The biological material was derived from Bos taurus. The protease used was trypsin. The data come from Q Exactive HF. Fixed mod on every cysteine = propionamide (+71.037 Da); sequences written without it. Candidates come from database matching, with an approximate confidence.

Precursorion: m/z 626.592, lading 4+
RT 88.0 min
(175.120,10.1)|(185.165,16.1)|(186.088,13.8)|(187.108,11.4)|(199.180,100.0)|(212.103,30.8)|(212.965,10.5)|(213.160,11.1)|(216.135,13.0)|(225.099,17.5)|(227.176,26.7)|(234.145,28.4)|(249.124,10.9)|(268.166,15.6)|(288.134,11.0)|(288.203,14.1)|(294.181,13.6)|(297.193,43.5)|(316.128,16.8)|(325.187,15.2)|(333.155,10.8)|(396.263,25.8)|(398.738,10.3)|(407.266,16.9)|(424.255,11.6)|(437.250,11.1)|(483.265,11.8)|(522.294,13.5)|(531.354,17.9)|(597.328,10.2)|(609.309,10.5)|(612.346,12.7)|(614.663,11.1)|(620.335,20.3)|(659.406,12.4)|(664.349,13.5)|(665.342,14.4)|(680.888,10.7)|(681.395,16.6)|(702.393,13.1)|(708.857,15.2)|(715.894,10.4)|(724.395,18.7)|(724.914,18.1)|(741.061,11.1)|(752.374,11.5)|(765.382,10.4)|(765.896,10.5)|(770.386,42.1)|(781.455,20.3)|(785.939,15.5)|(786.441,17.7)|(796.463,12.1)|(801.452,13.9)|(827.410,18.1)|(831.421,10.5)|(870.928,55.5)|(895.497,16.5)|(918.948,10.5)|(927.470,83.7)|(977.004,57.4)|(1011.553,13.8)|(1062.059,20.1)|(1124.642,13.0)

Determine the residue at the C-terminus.
Lysine (K).

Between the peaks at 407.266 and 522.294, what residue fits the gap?
The match is aspartate (D): gap 115.028, residue mass 115.027.

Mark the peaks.
294.181 y2 | 407.266 y3 | 522.294 y4 | 664.349 y10²⁺ | 770.386 y12²⁺ | 827.410 y13²⁺ | 870.928 y14²⁺ | 927.470 y15²⁺ | 977.004 y16²⁺ | 1062.059 y18²⁺ | 227.176 b2 | 199.180 a2 | 212.103 int. GPG | 268.166 int. IGP | 325.187 int. IGPG

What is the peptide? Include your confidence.
IIGPGLVLSNPDRPCHQIDLFK, 99%